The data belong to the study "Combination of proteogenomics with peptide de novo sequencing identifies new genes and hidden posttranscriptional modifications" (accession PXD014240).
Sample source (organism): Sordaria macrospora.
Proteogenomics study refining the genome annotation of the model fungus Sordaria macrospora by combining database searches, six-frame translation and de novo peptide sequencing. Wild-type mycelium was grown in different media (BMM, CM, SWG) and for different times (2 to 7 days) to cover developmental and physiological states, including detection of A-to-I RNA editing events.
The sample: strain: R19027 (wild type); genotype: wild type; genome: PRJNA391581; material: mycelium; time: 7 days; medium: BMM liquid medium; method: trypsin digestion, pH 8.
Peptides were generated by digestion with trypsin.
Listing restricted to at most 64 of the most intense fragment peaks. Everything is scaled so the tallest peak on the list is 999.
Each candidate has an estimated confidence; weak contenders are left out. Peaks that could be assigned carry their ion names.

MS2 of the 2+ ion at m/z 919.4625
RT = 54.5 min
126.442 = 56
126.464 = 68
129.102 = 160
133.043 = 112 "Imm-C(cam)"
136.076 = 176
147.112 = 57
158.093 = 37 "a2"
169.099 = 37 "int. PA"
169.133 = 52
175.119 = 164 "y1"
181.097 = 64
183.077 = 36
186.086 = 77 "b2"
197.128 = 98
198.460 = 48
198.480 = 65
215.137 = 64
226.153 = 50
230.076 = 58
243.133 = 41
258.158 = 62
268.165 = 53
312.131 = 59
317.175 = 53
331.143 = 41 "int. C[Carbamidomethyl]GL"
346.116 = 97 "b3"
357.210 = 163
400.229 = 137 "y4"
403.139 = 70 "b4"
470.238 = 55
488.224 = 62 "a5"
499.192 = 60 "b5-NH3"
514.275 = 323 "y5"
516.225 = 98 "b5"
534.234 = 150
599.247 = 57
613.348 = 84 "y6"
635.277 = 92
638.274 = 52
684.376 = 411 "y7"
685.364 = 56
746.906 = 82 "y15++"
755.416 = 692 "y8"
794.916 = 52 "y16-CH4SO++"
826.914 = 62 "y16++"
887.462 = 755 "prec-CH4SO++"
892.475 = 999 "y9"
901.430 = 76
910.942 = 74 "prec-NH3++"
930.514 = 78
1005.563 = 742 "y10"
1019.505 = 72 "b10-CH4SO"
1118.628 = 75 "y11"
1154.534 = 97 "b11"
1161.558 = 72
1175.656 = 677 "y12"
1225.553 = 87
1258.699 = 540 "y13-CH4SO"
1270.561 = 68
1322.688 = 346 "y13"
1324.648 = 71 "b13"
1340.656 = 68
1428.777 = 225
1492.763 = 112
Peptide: NAC[Carbamidomethyl]GLM[Oxidation]GLLHAAVNGPAR (99%)
Modifications: carbamidomethylation on C3 and oxidation on M6; Calculated monoisotopic mass: 1836.9087 Da; Intensity explained: 72%; Backbone bonds with an ion: 14 of 17; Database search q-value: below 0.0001; Source protein: Ubiquitin carboxyl-terminal hydrolase (SMACR_00977, A0A8S8ZP99); Location: 110-127